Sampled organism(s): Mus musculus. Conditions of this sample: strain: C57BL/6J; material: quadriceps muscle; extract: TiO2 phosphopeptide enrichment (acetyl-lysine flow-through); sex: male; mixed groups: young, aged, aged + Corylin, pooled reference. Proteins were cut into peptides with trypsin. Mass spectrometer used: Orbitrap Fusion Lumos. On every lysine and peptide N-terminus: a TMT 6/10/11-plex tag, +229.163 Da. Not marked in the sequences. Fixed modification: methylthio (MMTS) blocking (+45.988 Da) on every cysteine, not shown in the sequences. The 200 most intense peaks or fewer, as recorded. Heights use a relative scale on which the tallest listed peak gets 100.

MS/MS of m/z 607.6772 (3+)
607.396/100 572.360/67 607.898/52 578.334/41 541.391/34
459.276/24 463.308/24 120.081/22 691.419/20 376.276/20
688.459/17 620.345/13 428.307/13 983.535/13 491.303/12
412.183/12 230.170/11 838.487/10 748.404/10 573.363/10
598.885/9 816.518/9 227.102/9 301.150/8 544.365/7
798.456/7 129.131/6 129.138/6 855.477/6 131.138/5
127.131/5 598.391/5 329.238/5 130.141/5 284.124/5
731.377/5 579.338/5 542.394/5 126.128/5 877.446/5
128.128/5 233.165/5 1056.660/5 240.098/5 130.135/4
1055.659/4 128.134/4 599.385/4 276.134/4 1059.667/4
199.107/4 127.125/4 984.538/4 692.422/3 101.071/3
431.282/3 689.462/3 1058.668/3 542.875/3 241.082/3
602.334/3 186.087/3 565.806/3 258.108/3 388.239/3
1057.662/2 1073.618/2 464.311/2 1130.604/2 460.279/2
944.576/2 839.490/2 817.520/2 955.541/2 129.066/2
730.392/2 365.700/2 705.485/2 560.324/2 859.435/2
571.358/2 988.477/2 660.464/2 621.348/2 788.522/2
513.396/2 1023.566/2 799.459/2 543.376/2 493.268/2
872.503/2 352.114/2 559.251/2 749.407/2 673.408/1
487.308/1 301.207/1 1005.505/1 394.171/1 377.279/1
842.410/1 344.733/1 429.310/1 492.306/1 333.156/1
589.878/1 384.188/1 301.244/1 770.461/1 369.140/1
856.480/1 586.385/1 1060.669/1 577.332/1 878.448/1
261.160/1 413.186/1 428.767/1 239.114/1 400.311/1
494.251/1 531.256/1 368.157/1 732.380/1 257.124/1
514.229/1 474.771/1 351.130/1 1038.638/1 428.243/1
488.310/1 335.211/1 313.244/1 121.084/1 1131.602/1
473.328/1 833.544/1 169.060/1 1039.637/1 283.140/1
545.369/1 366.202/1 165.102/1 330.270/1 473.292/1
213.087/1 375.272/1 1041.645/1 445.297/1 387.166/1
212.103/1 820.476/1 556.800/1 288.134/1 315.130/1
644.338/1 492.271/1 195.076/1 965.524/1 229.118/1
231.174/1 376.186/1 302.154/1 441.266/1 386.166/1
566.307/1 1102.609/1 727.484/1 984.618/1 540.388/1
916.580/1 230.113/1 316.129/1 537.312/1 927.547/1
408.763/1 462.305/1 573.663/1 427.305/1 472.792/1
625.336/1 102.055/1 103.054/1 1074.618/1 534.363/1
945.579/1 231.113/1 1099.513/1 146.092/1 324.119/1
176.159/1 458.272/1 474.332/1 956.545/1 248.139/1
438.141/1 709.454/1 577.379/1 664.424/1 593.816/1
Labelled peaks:
376.276 y1
463.308 y2
578.334 y3
691.419 y4
838.487 y5
1023.566 y7
625.336 y9^2
301.207 b1
388.239 b2
459.276 b3
572.360 b4
798.456 b6
855.477 b7
983.535 b8
1130.604 b9
445.297 y2-H2O
560.324 y3-H2O
673.408 y4-H2O
820.476 y5-H2O
474.771 y6-H2O^2
441.266 b3-H2O
965.524 b8-H2O
431.282 a3
544.365 a4
770.461 a6
955.541 a8
1102.609 a9
186.087 int(GQ)
199.107 int(PE-CO)
227.102 int(PE)
229.118 int(ID)
233.165 int(FI-CO)
248.139 int(QF-CO)
261.160 int(FI)
276.134 int(QF)
284.124 int(PEG)
315.130 int(EGQ)
333.156 int(GQF)
376.186 int(FID)
412.183 int(PEGQ)
559.251 int(PEGQF)
101.071 imm. Q
102.055 imm. E
120.081 imm. F
230.170 whole tag
126.128 reporter
127.125 reporter
127.131 reporter
128.128 reporter
128.134 reporter
129.131 reporter
129.138 reporter
130.135 reporter
130.141 reporter
131.138 reporter
121.084 imm. F iso1
231.174 whole tag iso1
377.279 y1 iso1
413.186 int(PEGQ) iso1
460.279 b3 iso1
464.311 y2 iso1
545.369 a4 iso1
573.363 b4 iso1
579.338 y3 iso1
692.422 y4 iso1
799.459 b6 iso1
839.490 y5 iso1
856.480 b7 iso1
956.545 a8 iso1
984.538 b8 iso1
1131.602 b9 iso1
Top hit: ASAIPEGQFIDSK [99%]
Mods: only the fixed ones; Formula: C76[13C]8H135N17[15N]2O25; Calculated monoisotopic mass: 1820.0086 Da; Precursor error: +0.7 ppm; Bonds covered: 11 of 12; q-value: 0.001; Neutral mass: 1820.010 Da; Termini: one end was not made by the enzyme